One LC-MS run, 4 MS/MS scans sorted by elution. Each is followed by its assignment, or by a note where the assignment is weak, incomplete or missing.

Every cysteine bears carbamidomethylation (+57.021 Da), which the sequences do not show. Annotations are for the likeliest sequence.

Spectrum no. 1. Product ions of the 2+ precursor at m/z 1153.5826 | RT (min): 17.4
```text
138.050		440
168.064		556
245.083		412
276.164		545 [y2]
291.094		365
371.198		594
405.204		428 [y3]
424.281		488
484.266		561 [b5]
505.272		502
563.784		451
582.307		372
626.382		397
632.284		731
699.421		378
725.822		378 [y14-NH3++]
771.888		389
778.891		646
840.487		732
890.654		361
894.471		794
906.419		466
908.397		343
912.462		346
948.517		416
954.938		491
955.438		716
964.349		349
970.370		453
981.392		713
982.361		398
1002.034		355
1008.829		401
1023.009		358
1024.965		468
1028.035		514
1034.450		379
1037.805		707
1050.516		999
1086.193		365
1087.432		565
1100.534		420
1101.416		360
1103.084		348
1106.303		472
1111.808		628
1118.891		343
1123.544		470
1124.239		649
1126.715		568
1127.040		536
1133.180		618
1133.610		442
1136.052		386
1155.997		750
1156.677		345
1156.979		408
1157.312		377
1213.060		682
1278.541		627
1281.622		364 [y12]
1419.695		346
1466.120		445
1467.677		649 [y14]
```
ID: VAAEILEIADTSSGDKTSLETR
Match probability: 60%
Could also be: anything else [40%]

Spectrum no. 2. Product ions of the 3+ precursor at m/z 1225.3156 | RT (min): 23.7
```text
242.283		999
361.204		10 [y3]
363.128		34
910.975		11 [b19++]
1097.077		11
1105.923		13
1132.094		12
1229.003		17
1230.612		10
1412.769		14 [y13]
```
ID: AAFALGGLGSGFASNKEELSALVAPAFAHTSQVLVDK
Match probability: 60%
Could also be: anything else [40%]

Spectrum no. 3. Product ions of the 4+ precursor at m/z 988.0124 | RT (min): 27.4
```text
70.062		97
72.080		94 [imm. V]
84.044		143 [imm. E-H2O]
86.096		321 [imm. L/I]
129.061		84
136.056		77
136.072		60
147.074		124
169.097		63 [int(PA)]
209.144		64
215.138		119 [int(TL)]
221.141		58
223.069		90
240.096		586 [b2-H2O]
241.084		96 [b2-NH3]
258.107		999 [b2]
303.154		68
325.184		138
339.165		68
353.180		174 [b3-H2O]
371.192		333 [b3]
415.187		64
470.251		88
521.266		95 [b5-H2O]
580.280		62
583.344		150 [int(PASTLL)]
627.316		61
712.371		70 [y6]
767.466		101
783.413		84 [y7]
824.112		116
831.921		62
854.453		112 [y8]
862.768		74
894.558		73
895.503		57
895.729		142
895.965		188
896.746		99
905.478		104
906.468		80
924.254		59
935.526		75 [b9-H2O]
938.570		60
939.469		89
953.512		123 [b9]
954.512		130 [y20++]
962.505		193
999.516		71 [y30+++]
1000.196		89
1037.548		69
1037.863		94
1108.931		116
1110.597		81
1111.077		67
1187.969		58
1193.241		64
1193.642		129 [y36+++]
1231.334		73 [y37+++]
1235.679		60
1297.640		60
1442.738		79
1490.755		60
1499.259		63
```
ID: EQIPASTLLLAVEDPEVHVGSGGATLNALLVAAEHLSAR
Match probability: 60%
Could also be: anything else [40%]

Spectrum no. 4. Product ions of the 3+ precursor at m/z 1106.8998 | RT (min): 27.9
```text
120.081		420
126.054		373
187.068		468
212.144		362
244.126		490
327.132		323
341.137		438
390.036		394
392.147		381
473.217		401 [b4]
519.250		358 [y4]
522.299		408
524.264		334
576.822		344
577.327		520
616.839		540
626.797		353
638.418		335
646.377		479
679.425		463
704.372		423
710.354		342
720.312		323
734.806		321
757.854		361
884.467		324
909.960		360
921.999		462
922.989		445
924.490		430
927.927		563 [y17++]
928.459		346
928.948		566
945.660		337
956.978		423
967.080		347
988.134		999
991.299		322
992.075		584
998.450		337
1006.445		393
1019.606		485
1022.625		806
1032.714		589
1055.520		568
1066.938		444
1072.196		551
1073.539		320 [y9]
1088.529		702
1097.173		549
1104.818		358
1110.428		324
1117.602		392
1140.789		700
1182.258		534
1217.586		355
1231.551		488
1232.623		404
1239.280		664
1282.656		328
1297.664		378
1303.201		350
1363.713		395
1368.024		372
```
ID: ETLEIEPILIIISPGADPSQELQELANTER
Match probability: 60%
Could also be: AAGGSSDPFLCPPRPLEGLPRTPM(ox)ALPVDRK [5%]; anything else [35%]
Another sequence also explains some of the peaks.

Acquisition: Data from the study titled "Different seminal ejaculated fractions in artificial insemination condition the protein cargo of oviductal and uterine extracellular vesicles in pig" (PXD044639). The specimen is from Sus scrofa domesticus. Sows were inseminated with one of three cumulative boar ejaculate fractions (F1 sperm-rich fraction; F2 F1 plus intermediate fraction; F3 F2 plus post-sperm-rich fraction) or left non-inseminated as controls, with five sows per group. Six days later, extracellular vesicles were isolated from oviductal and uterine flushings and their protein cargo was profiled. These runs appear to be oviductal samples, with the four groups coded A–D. Conditions of this sample: strain: Large White x Landrace crossbred sows; time: day 6 after onset of estrus or insemination; method: Agilent 6550 Q-TOF, reversed-phase C18, positive ESI, auto MS/MS. Proteolysis: trypsin. Fragmentation type: CID.